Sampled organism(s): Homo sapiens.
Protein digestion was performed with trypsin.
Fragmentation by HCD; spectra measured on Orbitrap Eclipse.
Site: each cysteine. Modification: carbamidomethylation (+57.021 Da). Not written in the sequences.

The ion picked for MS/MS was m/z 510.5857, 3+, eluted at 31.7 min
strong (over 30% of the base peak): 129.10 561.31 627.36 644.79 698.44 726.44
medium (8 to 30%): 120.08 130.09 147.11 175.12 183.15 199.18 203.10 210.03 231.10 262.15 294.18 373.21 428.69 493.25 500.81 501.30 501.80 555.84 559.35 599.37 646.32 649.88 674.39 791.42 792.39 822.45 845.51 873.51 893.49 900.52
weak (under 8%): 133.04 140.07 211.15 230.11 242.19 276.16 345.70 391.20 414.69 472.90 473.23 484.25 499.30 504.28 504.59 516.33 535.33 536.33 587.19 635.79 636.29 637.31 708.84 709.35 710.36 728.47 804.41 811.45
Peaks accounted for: y5 (561.31); y11 2+ (644.79); y6 (674.39); y2 (262.15); b7 2+ (428.69); y1 (175.12); y11-H2O 2+ iso1 (636.29); y12 2+ (708.84); y4 (504.28); y12 3+ iso1 (473.23); y12 3+ (472.90); y11-H2O 2+ (635.79); b2 (242.19); y7 (811.45); parent-H2O 3+ (504.59); y3 (391.20)
Putative peptide: LKCDSDHLGLESR (0.99)
PTMs: only the fixed ones; Molecular formula: C62H104N20O23S; Protein: Beta-1,3-galactosyl-O-glycosyl-glycoprotein beta-1,6-N-acetylglucosaminyltransferase 3 (GCNT3, O95395); Location: 33-45; Measured neutral mass: 1528.735 Da